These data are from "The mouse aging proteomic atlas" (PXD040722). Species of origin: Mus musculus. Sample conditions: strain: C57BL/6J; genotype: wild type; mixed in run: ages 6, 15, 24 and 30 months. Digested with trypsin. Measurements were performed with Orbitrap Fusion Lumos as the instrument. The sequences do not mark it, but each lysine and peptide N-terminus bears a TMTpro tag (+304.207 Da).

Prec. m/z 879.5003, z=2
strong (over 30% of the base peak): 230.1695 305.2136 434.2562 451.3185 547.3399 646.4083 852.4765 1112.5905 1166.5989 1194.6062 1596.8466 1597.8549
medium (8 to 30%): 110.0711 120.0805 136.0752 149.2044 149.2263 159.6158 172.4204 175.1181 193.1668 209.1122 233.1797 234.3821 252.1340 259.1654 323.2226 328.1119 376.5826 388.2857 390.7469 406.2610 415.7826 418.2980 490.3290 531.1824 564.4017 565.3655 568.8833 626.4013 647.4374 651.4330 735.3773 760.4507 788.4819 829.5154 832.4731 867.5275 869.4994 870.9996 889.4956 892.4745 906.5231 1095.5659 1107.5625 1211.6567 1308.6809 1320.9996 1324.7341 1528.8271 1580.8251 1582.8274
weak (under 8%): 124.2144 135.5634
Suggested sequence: ELVNEW[Dioxidation]SLK - strong
Modifications: dioxidation on W6
Formula: C67[13C]14H130N14[15N]4O24
Monoisotopic mass: 1756.9856 Da
Precursor mass error: +0.2 ppm
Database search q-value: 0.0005
Measured neutral mass: 1756.986 Da
Order taken from the database: none
Ion assignments:
cleaved tag: 305.2136
a1: 406.2610
b1: 434.2562
y1: 451.3185
b2: 547.3399
y2: 564.4017
b3: 646.4083
y3: 651.4330
b4: 760.4507
y4-17: 852.4765
y4: 869.4994
b5: 889.4956
y6-17: 1095.5659
b6: 1107.5625
y6: 1112.5905
y7: 1211.6567
y8: 1324.7341